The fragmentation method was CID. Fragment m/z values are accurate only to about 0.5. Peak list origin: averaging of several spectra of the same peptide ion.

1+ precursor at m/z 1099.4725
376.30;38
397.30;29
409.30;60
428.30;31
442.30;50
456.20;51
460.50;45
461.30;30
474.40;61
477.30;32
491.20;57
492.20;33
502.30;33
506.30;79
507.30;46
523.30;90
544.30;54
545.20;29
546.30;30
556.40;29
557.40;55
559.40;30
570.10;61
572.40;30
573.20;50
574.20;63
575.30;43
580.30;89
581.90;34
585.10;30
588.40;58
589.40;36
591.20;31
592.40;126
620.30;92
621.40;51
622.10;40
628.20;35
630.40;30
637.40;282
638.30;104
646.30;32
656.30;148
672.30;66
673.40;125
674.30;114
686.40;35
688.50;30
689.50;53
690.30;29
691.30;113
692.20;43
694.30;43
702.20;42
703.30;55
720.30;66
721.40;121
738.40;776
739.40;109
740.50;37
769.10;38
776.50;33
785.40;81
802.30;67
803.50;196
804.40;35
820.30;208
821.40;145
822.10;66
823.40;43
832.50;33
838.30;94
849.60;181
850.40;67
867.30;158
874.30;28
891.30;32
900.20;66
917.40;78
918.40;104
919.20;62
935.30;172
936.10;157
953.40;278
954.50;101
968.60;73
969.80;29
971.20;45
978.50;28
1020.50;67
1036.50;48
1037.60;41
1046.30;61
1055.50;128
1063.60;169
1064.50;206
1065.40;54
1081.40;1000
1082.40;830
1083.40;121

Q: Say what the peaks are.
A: 523.30 (y4), 580.30 (y5 +G), 637.40 (y6 +G), 738.40 (y7 +T), 691.30 (b7), 838.30 (b8 +F), 953.40 (b9 +D), 620.30 (y6-NH3), 820.30 (b8-H2O), 935.30 (b9-H2O), 1081.40 (prec-H2O), 638.30 (y6 isotope), 692.20 (b7 isotope), 739.40 (y7 isotope), 954.50 (b9 isotope)

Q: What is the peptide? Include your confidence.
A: {"MTETGGNFDK": "99%"}